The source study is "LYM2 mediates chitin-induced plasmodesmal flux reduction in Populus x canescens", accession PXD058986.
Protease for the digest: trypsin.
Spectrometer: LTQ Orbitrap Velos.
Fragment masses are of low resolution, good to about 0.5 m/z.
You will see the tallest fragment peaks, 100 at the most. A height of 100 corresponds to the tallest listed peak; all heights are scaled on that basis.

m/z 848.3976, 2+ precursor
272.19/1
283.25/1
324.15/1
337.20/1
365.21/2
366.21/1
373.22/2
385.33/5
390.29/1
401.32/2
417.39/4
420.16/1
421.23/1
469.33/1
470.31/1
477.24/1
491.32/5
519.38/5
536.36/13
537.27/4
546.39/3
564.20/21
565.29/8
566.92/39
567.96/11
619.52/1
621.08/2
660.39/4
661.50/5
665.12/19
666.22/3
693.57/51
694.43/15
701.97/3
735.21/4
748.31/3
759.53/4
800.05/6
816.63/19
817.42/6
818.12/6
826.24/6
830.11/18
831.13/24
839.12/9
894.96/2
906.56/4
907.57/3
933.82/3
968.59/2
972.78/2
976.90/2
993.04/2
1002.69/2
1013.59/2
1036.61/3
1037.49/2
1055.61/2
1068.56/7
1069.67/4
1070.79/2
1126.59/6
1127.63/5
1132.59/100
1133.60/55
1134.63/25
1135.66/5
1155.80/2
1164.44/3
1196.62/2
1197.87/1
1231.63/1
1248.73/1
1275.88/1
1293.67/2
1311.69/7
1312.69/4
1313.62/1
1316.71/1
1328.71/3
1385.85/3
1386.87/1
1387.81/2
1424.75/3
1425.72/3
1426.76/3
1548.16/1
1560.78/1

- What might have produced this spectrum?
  {"FYGPVPEM(+15.99)VC(+57.02)DLPR": "99%"}

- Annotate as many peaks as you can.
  {"y3": 385.33, "a5": 536.36, "b5-H2O": 546.39, "b5": 564.20, "b5 13C": 565.29, "y9++": 566.92, "y5": 660.39, "b6": 661.50, "y11++": 665.12, "y12++": 693.57, "y6": 759.53, "parent-H2O++": 839.12, "y7": 906.56, "b9": 1036.61, "y9": 1132.59, "y9 13C": 1133.60, "y11": 1328.71, "y12": 1385.85, "y12 13C": 1386.87, "b12": 1424.75, "b12 13C": 1425.72}

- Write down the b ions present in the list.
  b5, b6, b9 and b12.